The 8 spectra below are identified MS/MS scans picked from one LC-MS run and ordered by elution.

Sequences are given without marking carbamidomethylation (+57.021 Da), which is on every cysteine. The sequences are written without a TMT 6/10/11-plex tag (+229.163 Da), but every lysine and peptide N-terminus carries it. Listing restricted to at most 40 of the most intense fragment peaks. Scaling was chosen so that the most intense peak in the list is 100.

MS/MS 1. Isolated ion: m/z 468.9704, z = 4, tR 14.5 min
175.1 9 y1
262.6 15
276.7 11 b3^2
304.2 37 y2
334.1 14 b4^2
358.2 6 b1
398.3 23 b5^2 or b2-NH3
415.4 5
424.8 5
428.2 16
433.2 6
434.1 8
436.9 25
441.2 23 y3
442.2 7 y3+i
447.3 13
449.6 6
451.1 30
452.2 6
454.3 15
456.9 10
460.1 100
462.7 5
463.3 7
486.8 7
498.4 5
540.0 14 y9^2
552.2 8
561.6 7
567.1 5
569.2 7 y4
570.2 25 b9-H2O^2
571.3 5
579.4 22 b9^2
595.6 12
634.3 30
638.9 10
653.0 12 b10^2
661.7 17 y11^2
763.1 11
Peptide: QGHDQMSSGFQHER
Confidence in the match: 99%

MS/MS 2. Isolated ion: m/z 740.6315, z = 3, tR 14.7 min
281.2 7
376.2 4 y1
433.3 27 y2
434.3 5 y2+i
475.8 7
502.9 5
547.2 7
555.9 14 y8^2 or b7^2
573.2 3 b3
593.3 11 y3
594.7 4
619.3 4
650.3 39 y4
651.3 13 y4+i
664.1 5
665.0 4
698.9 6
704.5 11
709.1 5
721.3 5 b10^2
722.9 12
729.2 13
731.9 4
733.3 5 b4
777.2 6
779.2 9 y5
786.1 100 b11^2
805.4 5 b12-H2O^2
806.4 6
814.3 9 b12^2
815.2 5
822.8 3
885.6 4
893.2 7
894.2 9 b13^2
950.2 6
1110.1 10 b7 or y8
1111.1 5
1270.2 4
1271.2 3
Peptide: NNDCCGCCGNEGCGK
Confidence in the match: 99%

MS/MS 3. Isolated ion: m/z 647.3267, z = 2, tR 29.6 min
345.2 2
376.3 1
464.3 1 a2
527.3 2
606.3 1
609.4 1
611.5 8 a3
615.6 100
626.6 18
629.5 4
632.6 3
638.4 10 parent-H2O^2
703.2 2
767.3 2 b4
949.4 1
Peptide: DFM[Oxidation]QPPASR
Confidence in the match: 90%

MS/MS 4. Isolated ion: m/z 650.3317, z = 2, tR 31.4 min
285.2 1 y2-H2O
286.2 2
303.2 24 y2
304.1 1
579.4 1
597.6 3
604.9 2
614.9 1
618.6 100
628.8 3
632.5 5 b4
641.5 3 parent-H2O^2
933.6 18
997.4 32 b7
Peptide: AM[Oxidation]ALSYDQR
Confidence in the match: 90%

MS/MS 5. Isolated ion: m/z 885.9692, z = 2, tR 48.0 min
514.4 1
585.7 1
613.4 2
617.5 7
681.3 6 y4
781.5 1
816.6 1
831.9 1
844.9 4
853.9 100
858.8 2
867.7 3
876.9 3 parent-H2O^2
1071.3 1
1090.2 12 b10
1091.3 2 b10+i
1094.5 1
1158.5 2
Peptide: GGLGVSSSTDGTM[Oxidation]K
Confidence in the match: 90%

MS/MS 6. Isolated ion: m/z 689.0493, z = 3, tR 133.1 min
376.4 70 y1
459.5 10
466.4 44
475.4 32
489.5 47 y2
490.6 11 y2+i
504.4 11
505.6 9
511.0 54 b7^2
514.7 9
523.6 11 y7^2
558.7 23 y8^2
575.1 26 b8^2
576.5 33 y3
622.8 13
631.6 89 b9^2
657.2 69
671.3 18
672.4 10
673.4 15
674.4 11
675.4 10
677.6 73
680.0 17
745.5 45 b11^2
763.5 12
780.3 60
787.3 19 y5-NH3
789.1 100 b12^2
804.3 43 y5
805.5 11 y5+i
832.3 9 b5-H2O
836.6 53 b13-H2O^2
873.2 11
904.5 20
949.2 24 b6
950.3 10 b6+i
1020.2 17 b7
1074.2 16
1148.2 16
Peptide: EQFESVAQLNNSLK
Confidence in the match: 99%

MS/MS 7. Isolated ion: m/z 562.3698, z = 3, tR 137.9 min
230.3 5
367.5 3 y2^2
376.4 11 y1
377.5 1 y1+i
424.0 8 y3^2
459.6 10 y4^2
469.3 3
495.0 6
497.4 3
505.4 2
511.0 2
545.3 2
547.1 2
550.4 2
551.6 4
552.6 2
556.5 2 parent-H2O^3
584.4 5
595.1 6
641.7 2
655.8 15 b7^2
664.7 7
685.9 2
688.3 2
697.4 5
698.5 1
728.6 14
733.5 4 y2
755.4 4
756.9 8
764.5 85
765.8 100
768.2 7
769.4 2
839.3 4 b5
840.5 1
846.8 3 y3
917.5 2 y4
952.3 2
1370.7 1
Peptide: VYIYALKK
Confidence in the match: 90%

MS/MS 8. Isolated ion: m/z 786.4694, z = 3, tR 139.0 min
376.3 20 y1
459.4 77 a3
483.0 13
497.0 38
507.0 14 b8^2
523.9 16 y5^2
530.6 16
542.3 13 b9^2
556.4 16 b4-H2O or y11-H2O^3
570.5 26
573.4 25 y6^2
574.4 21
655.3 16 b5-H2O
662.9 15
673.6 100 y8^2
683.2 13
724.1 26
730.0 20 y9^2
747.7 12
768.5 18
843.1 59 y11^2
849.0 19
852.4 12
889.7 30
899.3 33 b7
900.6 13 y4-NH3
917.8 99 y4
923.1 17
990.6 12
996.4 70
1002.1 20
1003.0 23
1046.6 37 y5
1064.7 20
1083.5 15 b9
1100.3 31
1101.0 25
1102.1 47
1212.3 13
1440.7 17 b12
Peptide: GLSSVPEIAEVEPSKK
Confidence in the match: 99%

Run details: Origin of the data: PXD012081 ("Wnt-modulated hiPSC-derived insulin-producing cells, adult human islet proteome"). Organism(s): Homo sapiens. The sample: run type: fraction series; material: hiPSC-derived pancreatic endocrine cells and adult pancreatic islets (mixed in TMT pool); extract: basic pH reversed-phase peptide fraction. The peptides come from proteins digested with trypsin. Run on Orbitrap Fusion, fragmented with CID. Fragments were measured at unit resolution, so match them within 0.5 m/z.